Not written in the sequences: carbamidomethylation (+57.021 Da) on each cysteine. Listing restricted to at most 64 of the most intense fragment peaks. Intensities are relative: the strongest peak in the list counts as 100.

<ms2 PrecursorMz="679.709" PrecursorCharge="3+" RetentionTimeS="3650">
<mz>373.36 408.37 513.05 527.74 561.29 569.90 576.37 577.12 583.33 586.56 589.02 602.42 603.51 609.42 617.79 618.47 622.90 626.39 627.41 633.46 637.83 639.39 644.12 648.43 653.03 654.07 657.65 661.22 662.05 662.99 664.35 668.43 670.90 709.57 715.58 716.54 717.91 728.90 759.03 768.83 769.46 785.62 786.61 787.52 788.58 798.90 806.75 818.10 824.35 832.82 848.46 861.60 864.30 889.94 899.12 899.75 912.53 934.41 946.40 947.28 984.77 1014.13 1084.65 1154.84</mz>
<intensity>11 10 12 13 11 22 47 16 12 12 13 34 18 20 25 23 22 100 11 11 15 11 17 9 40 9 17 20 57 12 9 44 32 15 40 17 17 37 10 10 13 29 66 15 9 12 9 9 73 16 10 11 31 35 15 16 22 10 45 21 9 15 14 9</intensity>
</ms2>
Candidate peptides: {"RSVFQENYNLALTQLLK": 0.99}
Chemical formula: C92H149N25O27
Intensity explained: 40%
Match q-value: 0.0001
Neutral mass: 2036.105 Da
Residues the ladder does not order: R1-Q5, E6-N7, T13-Q14
Identified fragments: y3 373.36, b8 2+ 513.05, b9 2+ 569.90, y10 2+ 589.02, y5 602.42, b5 618.47, b10 2+ 626.39, b11-H2O 2+ 653.03, b11 2+ 662.05, y6 715.58, y6 13C 716.54, y7 786.61, y7 13C 787.52, b7 861.60, b15 2+ 889.94, y8 899.75, b16 2+ 946.40

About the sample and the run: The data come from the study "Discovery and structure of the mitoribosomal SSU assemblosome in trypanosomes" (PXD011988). Sample origin: Trypanosoma brucei brucei TREU927. Sample conditions: strain: TREU927; material: affinity-purified mitoribosomal small subunit assembly intermediate. The digestion used trypsin. Note that the instrument was LTQ Orbitrap Elite. Fragment tolerance: 0.5 m/z.